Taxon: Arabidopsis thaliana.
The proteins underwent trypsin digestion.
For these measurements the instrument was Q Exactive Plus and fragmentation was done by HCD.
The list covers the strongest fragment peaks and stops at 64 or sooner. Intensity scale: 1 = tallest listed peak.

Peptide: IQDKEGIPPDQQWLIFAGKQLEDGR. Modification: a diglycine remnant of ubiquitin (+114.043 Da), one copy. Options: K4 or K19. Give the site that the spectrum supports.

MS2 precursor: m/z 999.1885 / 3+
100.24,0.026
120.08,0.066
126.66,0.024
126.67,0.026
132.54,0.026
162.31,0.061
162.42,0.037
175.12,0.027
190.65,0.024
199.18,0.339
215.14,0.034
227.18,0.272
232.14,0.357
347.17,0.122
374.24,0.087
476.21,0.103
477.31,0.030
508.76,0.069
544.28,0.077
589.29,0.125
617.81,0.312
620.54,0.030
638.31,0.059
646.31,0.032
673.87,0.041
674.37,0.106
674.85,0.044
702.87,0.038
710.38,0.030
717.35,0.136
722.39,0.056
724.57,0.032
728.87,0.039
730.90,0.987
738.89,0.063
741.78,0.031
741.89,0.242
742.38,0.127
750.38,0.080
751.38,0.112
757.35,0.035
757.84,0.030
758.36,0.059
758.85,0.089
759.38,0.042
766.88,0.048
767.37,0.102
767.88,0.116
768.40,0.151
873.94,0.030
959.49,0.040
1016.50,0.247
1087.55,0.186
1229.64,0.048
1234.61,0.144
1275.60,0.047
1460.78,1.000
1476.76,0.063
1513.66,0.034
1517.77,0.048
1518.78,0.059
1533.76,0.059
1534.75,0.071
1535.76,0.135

Site assignment: K19 (IQDKEGIPPDQQWLIFAGK(+114.04)QLEDGR). When tested against y10^2 at 617.81, y12^2 at 730.90 and y12 at 1460.78, the placement at K19 holds and the placement at K4 does not.

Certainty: high, 90%
Marked peaks: 120.08 is imm(F), 175.12 is y1, 199.18 is int(LI-28), 227.18 is int(LI), 232.14 is y2, 347.17 is y3, 374.24 is int(LIF), 476.21 is y4, 508.76 is y8^2, 544.28 is y9^2, 589.29 is y5, 617.81 is y10^2, 717.35 is y6, 722.39 is y12-17^2, 730.90 is y12^2, 959.49 is y7, 1016.50 is y8, 1087.55 is y9, 1234.61 is y10, 1460.78 is y12, 1535.76 is b13